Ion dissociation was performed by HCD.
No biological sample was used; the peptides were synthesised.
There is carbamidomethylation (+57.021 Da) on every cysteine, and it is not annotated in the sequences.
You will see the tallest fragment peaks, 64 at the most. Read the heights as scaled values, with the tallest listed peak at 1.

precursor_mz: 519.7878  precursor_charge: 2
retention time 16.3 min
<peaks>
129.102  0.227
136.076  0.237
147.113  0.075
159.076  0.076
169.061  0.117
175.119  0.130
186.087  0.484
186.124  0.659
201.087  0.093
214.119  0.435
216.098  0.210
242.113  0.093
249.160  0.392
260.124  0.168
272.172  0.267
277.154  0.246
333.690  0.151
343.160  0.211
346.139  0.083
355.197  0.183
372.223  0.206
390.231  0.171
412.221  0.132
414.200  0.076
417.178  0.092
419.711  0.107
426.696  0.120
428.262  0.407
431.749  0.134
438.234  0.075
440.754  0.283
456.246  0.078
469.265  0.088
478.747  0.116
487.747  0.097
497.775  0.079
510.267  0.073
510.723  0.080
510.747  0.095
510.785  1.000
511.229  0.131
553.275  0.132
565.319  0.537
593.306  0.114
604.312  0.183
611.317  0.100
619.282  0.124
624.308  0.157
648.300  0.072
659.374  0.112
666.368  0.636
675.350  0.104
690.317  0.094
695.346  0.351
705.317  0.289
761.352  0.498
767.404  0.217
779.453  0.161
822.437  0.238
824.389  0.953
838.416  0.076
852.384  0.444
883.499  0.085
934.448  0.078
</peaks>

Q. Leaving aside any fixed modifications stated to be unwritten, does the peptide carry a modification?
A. The answer is no.

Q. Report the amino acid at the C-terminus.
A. R (arginine).

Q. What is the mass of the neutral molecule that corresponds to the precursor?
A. The value is 1037.561 Da, the product of (m/z − 1.00728) and 2.

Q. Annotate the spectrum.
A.
ion	m/z
y1 +R	175.12
y2 +P	272.17
y4 +GV	428.26
y5 +H	565.32
y6 +T	666.37
y6 2+	333.69
y7 +I	779.45
y7 2+	390.23
y8 2+ +T	440.75
y9 2+ +G	469.27
b2 +TG	159.08
b3 +T	260.12
b6 +ITH	611.32
b8 +GV	767.40
y8-H2O 2+	431.75
b3-H2O	242.11
b4-H2O	355.20
b5-H2O	456.25
b6-H2O	593.31
precursor-H2O 2+	510.79

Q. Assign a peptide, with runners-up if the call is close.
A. TGTITHGVPR
Confidence: confident

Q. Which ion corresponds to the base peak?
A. Ion: precursor-H2O 2+. m/z: 510.785. Corresponds to the whole peptide after loss of water.